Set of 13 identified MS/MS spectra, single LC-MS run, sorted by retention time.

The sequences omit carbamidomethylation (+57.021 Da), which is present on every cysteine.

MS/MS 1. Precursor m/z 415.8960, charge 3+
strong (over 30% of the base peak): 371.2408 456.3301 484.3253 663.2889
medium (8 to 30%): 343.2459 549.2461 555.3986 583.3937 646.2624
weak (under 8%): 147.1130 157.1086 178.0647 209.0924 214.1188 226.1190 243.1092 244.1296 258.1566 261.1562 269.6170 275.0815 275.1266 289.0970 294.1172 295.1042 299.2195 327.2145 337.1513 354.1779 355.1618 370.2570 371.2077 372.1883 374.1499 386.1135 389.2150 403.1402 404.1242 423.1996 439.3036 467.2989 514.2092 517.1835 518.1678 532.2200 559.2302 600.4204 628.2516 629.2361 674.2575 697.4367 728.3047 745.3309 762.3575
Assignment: RTLLVNCQNK [almost certain]
Intensity explained: 88%
Fragment assignments:
147.1130  y1
261.1562  y2
389.2150  y3
549.2461  y4
275.1266  y4++
663.2889  y5
762.3575  y6
258.1566  b2
371.2408  b3
484.3253  b4
583.3937  b5
697.4367  b6
244.1296  y2-NH3
372.1883  y3-NH3
532.2200  y4-NH3
646.2624  y5-NH3
745.3309  y6-NH3
467.2989  b4-NH3
343.2459  a3
456.3301  a4
555.3986  a5
214.1188  int VN
243.1092  int QN
275.0815  int NC
289.0970  int CQ
374.1499  int VNC
403.1402  int NCQ
517.1835  int NCQN

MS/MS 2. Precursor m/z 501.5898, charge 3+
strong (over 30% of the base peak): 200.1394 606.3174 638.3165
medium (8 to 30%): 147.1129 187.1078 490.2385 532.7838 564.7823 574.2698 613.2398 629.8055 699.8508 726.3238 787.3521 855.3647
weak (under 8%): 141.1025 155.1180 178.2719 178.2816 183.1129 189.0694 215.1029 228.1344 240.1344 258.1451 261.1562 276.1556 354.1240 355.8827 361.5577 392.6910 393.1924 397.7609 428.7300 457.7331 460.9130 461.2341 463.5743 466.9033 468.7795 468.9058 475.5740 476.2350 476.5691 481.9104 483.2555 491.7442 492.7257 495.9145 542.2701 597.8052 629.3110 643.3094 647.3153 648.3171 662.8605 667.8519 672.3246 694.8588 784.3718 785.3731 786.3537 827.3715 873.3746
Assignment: NIFGRYSSQRM[Oxidation]K [highly likely]
Intensity explained: 54%
Fragment assignments:
147.1129  y1
564.7823  y9++
638.3165  y10++
694.8588  y11++
463.5743  y11+++
228.1344  b2
648.3171  y5-NH3
532.7838  y9-CH4SO++
606.3174  y10-CH4SO++
629.3110  y10-H2O++
629.8055  y10-NH3++
662.8605  y11-CH4SO++
200.1394  a2
495.9145  prec-NH3+++

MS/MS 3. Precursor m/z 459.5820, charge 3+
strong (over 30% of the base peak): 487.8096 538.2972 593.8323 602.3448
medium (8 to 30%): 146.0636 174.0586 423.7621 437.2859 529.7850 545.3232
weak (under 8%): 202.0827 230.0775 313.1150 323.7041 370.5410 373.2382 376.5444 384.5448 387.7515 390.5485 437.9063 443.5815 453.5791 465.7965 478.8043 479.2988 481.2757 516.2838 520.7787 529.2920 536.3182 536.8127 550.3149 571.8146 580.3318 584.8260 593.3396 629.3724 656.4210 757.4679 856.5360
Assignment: [Acetyl]-MNDTVTIRTRK [highly likely]; [Acetyl]-MNDTVTLRTRK [less likely]
The I/L forms fit the peaks equally well.
Intensity explained: 73%
Fragment assignments under the best match:
387.7515  y6++
437.2859  y7++
487.8096  y8++
545.3232  y9++
602.3448  y10++
174.0586  b1
656.4210  y5-NH3
757.4679  y6-NH3
856.5360  y7-NH3
478.8043  y8-H2O++
479.2988  y8-NH3++
536.3182  y9-H2O++
536.8127  y9-NH3++
593.3396  y10-H2O++
593.8323  y10-NH3++
146.0636  a1
453.5791  prec-H2O+++
202.0827  int ND-CO
230.0775  int ND

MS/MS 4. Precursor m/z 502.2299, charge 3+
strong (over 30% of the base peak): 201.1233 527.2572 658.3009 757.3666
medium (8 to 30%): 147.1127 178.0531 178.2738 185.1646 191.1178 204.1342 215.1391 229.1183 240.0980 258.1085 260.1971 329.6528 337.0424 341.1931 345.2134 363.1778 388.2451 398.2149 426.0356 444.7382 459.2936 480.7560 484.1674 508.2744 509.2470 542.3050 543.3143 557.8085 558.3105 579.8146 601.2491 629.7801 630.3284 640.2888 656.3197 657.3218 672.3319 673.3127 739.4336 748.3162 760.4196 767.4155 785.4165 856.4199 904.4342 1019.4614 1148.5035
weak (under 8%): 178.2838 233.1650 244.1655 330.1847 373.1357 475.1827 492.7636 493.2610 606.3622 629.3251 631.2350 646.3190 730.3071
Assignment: VEQEDFVMEGHGK [almost certain]
Intensity explained: 52%
Fragment assignments:
147.1127  y1
204.1342  y2
341.1931  y3
398.2149  y4
527.2572  y5
658.3009  y6
329.6528  y6++
757.3666  y7
904.4342  y8
1019.4614  y9
1148.5035  y10
229.1183  b2
601.2491  b5
748.3162  b6
509.2470  y5-H2O
640.2888  y6-H2O
629.7801  y11-H2O++
730.3071  b6-H2O
201.1233  a2
240.0980  int EQ-H2O
258.1085  int EQ
373.1357  int QED

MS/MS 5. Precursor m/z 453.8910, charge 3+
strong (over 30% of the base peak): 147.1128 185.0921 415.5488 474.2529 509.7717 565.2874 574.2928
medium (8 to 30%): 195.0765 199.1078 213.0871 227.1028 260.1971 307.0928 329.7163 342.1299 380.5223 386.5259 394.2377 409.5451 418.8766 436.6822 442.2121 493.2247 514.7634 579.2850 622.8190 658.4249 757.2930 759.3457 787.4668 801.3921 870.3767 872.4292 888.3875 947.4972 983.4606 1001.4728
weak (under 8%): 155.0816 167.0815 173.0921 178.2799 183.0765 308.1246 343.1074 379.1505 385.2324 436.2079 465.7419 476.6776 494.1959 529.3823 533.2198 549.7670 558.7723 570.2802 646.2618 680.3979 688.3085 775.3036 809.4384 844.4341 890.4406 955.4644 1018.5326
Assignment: DPEACEERILK [almost certain]
Intensity explained: 65%
Protein: Centrosomal protein of 192 kDa (CEP192, Q8TEP8)
Protein positions: 1718-1728
Fragment assignments:
147.1128  y1
260.1971  y2
529.3823  y4
658.4249  y5
329.7163  y5++
787.4668  y6
394.2377  y6++
947.4972  y7
474.2529  y7++
1018.5326  y8
509.7717  y8++
574.2928  y9++
622.8190  y10++
415.5488  y10+++
213.0871  b2
342.1299  b3
494.1959  b8++
385.2324  y6-H2O++
465.7419  y7-NH3++
565.2874  y9-H2O++
195.0765  b2-H2O
185.0921  a2
199.1078  int PE-CO
227.1028  int PE

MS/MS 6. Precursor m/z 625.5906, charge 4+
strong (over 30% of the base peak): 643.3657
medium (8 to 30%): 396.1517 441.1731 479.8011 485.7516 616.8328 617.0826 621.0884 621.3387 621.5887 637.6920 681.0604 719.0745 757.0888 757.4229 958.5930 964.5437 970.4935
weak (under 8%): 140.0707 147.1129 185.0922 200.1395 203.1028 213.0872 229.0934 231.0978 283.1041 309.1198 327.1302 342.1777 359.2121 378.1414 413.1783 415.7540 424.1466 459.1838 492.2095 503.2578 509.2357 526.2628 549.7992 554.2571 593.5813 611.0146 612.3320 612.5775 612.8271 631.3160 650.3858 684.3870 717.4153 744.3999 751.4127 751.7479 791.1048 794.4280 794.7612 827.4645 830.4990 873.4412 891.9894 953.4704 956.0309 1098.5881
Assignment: ETNNIPNHRVLIKPEIQNNQK [almost certain]
Intensity explained: 65%
Protein: Pleckstrin homology domain-containing family A member 5 (PLEKHA5, Q9HAU0)
Protein positions: 289-309
Fragment assignments:
147.1129  y1
503.2578  y4
631.3160  y5
744.3999  y6
873.4412  y7
970.4935  y8
485.7516  y8++
1098.5881  y9
549.7992  y9++
611.0146  y15+++
964.5437  y16++
643.3657  y16+++
681.0604  y17+++
719.0745  y18+++
757.0888  y19+++
231.0978  b2
459.1838  b4
953.4704  y8-NH3
956.0309  y16-NH3++
213.0872  b2-H2O
327.1302  b3-H2O
441.1731  b4-H2O
554.2571  b5-H2O
203.1028  a2
621.0884  prec-H2O++++
621.3387  prec-NH3++++
229.0934  int NN
342.1777  int NNI
717.4153  int PNHRVL
621.5887  prec-NH3++++ M+1
757.4229  y19+++ M+1

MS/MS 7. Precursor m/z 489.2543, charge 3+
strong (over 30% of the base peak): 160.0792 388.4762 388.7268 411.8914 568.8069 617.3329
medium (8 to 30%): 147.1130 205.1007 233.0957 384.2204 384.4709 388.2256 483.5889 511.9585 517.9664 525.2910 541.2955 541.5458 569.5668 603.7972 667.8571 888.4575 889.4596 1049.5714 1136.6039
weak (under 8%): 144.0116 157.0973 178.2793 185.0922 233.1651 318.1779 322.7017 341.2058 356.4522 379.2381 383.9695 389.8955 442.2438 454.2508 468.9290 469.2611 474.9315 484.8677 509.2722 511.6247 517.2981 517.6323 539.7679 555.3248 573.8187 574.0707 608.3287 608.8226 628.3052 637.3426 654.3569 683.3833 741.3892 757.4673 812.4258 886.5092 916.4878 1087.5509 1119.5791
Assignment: MTPSYEIRAVGNK [almost certain]
Intensity explained: 42%
Protein: ATP-dependent RNA helicase A (DHX9, Q08211)
Protein positions: 17-29
Fragment assignments:
147.1130  y1
318.1779  y3
757.4673  y7
379.2381  y7++
886.5092  y8
1049.5714  y9
525.2910  y9++
1136.6039  y10
568.8069  y10++
617.3329  y11++
411.8914  y11+++
667.8571  y12++
233.0957  b2
1119.5791  y10-NH3
608.3287  y11-H2O++
608.8226  y11-NH3++
205.1007  a2

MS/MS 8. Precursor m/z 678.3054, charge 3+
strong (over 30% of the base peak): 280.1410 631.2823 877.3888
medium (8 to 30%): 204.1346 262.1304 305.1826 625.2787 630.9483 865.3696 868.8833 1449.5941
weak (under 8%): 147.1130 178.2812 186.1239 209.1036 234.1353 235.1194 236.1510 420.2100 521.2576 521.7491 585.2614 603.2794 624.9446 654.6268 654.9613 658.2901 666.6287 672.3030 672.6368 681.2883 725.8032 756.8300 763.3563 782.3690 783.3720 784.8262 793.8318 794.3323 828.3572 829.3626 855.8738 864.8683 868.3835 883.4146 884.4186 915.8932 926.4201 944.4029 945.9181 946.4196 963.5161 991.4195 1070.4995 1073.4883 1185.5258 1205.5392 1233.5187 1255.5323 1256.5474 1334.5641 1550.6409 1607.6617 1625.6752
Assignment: AAHPNMRTYYFCTDTGK [almost certain]
Intensity explained: 77%
Fragment assignments:
147.1130  y1
204.1346  y2
305.1826  y3
420.2100  y4
521.2576  y5
681.2883  y6
828.3572  y7
991.4195  y8
1255.5323  y10
877.3888  y14++
585.2614  y14+++
945.9181  y15++
630.9483  y15+++
654.6268  y16+++
280.1410  b3
521.7491  b9++
603.2794  b10++
756.8300  b12++
864.8683  b14++
186.1239  y2-H2O
868.3835  y14-H2O++
868.8833  y14-NH3++
262.1304  b3-H2O
672.3030  prec-H2O+++
672.6368  prec-NH3+++
209.1036  int AH
235.1194  int HP
763.3563  int PNMRTY
631.2823  y15+++ M+1
654.9613  y16+++ M+1
865.3696  b14++ M+1
946.4196  y15++ M+1

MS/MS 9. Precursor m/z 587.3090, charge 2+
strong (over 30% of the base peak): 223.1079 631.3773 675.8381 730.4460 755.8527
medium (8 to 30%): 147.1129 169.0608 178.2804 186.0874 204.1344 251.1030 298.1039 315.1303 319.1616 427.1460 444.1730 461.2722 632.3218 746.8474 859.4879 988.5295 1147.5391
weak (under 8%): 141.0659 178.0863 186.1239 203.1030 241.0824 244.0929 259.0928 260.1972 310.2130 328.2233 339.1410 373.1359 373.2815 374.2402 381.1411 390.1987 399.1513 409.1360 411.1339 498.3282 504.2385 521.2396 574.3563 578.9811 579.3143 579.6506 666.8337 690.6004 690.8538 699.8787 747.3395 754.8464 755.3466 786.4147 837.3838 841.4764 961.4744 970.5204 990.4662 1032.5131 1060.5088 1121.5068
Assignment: ANEEVGISNLK [almost certain]
Intensity explained: 38%
Protein: Centrosome and spindle pole-associated protein 1 (CSPP1, Q1MSJ5)
Protein positions: 279-289
Fragment assignments:
147.1129  y1
260.1972  y2
374.2402  y3
461.2722  y4
574.3563  y5
631.3773  y6
730.4460  y7
859.4879  y8
988.5295  y9
186.0874  b2
315.1303  b3
444.1730  b4
841.4764  y8-H2O
970.5204  y9-H2O
169.0608  b2-NH3
298.1039  b3-NH3
427.1460  b4-NH3
373.1359  int NEE
Probably mixed in: SYCSGTERVSLMADGK (3+), giving y2 204.1344, b2 251.1030, y3 319.1616, y4 390.1987, b3 411.1339, y5 521.2396

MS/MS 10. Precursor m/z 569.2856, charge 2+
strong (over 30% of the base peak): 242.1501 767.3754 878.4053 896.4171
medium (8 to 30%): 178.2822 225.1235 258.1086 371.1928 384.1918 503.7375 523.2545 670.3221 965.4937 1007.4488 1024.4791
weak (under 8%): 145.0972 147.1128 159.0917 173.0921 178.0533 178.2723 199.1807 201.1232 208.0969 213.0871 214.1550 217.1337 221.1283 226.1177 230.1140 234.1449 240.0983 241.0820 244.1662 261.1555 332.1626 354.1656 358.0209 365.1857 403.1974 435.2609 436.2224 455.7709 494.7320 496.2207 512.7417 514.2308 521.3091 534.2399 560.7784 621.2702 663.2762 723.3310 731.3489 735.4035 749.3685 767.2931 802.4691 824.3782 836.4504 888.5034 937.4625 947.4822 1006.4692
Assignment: IQEPFSAMSK [almost certain]
Intensity explained: 77%
Protein: Centrosomal protein of 295 kDa (CEP295, Q9C0D2)
Protein positions: 807-816
Fragment assignments:
147.1128  y1
234.1449  y2
365.1857  y3
436.2224  y4
523.2545  y5
670.3221  y6
767.3754  y7
384.1918  y7++
896.4171  y8
1024.4791  y9
512.7417  y9++
242.1501  b2
371.1928  b3
749.3685  y7-H2O
878.4053  y8-H2O
1006.4692  y9-H2O
1007.4488  y9-NH3
503.7375  y9-H2O++
225.1235  b2-NH3
354.1656  b3-NH3
214.1550  a2
230.1140  int QE-CO
240.0983  int QE-H2O
258.1086  int QE
332.1626  int PFS
403.1974  int PFSA
534.2399  int PFSAM
621.2702  int PFSAMS
Probably mixed in: TAETDVLFNK (2+), giving b2 173.0921, y2 261.1555, y4 521.3091, y6 735.4035, y7 836.4504, y8 965.4937

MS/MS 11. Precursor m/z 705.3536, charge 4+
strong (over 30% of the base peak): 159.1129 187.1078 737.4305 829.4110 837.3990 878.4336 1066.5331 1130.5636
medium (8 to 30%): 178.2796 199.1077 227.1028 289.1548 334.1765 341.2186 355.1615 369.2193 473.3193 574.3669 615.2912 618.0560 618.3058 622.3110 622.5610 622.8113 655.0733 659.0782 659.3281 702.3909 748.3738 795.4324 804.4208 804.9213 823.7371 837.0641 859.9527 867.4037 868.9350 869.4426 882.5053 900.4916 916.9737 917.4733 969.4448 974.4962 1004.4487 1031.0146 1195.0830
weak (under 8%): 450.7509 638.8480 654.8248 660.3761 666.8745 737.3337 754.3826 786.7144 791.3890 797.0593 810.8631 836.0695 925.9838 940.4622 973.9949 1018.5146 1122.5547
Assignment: LMQQNPAGELEGFQAQGHPPSLFPPK [highly likely]
Intensity explained: 10%
Protein: Arginyl-tRNA--protein transferase 1 (ATE1, O95260)
Protein positions: 220-245
Fragment assignments:
341.2186  y3
882.5053  y8
804.4208  y15++
868.9350  y16++
1018.5146  y19++
615.2912  b5
969.4448  b9
916.9737  y17-NH3++
869.4426  y16++ M+1
917.4733  y17-NH3++ M+1
Probably mixed in: SVFPEQANNNEWARYLYYTGRIK (4+), giving b2 187.1078, b3 334.1765, y4 473.3193, y5 574.3669, y6 737.4305, y7 900.4916

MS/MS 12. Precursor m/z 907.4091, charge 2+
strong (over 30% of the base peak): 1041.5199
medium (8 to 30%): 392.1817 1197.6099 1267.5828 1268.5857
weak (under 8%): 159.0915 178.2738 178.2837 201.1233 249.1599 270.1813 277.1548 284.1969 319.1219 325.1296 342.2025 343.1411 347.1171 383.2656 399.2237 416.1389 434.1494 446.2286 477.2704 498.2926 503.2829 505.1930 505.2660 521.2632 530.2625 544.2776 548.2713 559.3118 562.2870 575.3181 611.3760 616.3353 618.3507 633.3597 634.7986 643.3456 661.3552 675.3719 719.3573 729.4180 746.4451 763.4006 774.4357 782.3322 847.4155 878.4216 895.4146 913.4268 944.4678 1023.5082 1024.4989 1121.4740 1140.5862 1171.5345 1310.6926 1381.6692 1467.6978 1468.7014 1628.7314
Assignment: WCSLPYEDSTWELK [highly likely]
Intensity explained: 23%
Fragment assignments:
575.3181  y4
763.4006  y6
878.4216  y7
1267.5828  y10
1467.6978  y12
347.1171  b2
434.1494  b3
416.1389  b3-H2O
319.1219  a2
159.0915  imm. W
1268.5857  y10 M+1
1468.7014  y12 M+1
Probably mixed in: LYDILGVPPGASENELK (2+), giving b2 277.1548, b3 392.1817, y4 503.2829, b4 505.2660, b5 618.3507, b6 675.3719, y6 719.3573, b7 774.4357, y8 847.4155, y9 944.4678, y10 1041.5199, y11 1140.5862, y12 1197.6099, y13 1310.6926

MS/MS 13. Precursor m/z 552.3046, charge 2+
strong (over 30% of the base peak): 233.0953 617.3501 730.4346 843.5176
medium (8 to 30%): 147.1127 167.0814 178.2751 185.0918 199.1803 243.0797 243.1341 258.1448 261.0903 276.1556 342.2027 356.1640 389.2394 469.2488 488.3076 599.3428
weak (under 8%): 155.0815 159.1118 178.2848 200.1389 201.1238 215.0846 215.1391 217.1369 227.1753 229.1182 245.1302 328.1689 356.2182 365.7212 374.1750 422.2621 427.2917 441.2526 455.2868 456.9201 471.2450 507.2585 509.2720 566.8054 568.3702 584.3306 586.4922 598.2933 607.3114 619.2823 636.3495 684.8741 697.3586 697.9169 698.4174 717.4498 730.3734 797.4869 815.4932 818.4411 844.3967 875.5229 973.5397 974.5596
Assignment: EMLIEVIEK [almost certain]
Intensity explained: 77%
Fragment assignments:
147.1127  y1
276.1556  y2
389.2394  y3
488.3076  y4
617.3501  y5
730.4346  y6
365.7212  y6++
843.5176  y7
422.2621  y7++
974.5596  y8
261.0903  b2
374.1750  b3
258.1448  y2-H2O
599.3428  y5-H2O
243.0797  b2-H2O
356.1640  b3-H2O
469.2488  b4-H2O
598.2933  b5-H2O
697.3586  b6-H2O
233.0953  a2
199.1803  int LI-CO
201.1238  int EV-CO
215.1391  int IE-CO
217.1369  int ML-CO
227.1753  int LI
229.1182  int EV
243.1341  int IE
245.1302  int ML
342.2027  int IEV
356.2182  int LIE
455.2868  int LIEV
471.2450  int EVIE

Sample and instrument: Organisms in this study: Homo sapiens and Mus musculus. PAC digest on HILIC beads (KingFisher) with trypsin; nanoLC on 25 cm Aurora C18 column, 70 min gradient; Orbitrap Fusion Lumos, DIA mode (45 windows). Recorded for this sample: genotype: JMJD5 wild type. The protein sample was treated with trypsin for digestion. Setup: Orbitrap Fusion Lumos, HCD.